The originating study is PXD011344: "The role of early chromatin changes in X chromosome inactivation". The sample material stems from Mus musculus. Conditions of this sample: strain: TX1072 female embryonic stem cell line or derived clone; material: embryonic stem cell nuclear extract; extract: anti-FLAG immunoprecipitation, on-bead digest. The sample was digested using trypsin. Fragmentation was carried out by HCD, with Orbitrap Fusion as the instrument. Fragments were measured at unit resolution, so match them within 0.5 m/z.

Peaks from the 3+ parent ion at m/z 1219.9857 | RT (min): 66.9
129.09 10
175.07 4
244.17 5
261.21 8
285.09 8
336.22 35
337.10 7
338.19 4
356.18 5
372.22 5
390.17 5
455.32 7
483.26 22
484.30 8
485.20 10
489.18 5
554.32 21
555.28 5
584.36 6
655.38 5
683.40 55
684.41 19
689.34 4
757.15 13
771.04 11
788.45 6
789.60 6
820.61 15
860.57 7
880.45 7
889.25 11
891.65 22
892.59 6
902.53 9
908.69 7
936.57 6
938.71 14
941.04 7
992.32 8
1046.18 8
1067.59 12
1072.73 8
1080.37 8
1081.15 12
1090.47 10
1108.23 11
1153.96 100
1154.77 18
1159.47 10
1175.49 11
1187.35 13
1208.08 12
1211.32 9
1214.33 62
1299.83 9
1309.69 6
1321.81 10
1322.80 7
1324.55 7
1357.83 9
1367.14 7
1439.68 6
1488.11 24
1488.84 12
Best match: VVHFAEPGAGTKDLALGLVPGDRLVEINGQNVENK isolated at M+1
Est. probability: 85%
Other candidates: none
Chemical formula: C161H262N46O51 | Theoretical neutral mass: 3655.9322 Da | Matched intensity: 56% | Protein's organism: Mus musculus | Order not shown by the fragments: G8-A9, G10-D13, L14-L18, P20-D22, R23-L24, V25-E26, G29-N31, N34-K35
Fragment assignments: 261.21 -> y2+, 390.17 -> y3+, 489.18 -> y4+, 788.45 -> y7+, 902.53 -> y8+, 757.15 -> y13++, 891.65 -> y16++, 1439.68 -> y28++, 1488.11 -> y29++, 992.32 -> y29+++, 1108.23 -> y32+++, 1153.96 -> y33+++, 336.22 -> b3+, 483.26 -> b4+, 554.32 -> b5+, 683.40 -> b6+, 908.69 -> b9+, 1309.69 -> b13+, 889.25 -> b18++, 938.71 -> b19++, 1208.08 -> b24++, 1321.81 -> b26++, 129.09 -> y1-H2O+, 244.17 -> y2-NH3+, 372.22 -> y3-H2O+, 484.30 -> b4+ M+1, 555.28 -> b5+ M+1, 684.41 -> b6+ M+1